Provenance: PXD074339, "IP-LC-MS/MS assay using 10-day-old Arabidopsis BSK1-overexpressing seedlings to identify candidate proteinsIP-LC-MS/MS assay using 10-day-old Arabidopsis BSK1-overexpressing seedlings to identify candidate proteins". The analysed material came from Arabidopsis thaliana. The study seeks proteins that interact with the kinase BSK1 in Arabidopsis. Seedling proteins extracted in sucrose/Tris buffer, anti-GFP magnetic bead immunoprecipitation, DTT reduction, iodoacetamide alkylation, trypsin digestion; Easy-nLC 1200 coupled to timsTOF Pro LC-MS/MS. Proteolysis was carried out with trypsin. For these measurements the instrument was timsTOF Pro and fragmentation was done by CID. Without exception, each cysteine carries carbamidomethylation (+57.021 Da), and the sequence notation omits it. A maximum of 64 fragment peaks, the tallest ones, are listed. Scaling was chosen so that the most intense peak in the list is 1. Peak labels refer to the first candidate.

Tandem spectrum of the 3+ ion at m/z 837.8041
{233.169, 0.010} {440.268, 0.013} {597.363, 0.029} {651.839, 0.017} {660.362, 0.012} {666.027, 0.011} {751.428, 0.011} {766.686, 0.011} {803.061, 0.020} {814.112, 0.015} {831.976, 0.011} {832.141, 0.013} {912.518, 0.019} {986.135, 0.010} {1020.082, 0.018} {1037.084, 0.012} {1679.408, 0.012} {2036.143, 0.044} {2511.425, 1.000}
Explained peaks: y11^2 (597.363) | y16^2 (912.518) | y4 (440.268) | a2 (233.169)
Best match: FISKPNEVHKHPPAVYLLPPAR isolated at M+1
Estimated probability: 0.20
Could also be: FISKPN[Deamidated]EVHKHPPAVYLLPPAR 0.15
The 1 Da shift has two readings: isotope or deamidation.
Measured neutral mass: 2510.390 Da (M+1 peak)